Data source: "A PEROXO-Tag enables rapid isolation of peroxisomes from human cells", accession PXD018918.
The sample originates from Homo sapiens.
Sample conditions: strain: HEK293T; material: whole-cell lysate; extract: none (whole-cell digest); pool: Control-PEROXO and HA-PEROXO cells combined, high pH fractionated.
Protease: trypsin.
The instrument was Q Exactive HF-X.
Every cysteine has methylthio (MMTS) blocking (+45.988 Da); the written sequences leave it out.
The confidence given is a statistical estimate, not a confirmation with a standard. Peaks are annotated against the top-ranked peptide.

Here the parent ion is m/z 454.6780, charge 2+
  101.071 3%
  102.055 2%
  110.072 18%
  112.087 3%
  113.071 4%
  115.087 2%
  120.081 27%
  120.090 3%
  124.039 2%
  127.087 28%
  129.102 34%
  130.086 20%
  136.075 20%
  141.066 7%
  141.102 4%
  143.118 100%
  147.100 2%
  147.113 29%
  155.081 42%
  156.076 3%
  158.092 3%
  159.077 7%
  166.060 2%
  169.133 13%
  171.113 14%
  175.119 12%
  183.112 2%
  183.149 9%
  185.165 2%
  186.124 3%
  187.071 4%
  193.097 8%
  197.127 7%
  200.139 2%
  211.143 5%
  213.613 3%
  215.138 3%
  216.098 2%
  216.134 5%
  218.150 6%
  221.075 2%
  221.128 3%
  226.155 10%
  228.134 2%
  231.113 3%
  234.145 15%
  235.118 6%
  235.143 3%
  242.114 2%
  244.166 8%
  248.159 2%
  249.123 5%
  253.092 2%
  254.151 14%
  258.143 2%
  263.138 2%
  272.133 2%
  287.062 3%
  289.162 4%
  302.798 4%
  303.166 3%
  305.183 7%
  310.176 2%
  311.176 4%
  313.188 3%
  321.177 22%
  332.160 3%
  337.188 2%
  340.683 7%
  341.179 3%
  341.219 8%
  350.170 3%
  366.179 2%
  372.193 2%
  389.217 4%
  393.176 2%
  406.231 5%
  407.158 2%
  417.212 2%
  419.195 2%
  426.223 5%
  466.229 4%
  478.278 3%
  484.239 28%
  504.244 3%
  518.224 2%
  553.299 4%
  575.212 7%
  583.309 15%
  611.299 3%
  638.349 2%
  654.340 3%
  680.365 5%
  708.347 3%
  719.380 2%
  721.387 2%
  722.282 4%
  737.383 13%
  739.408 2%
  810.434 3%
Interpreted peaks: 175.119 (y1 +R); 289.162 (y2 +N); 426.223 (y3 +H); 575.212 (y4 +C); 722.282 (y5 +F); 187.071 (b2 +GE); 158.092 (y1-NH3); 272.133 (y2-NH3); 159.077 (a2); 102.055 (imm. E); 110.072 (imm. H); 112.087 (imm. R-NH3); 120.081 (imm. F)
ID: GEFCHNR
Posterior probability: 80%
Other candidates: other (20%)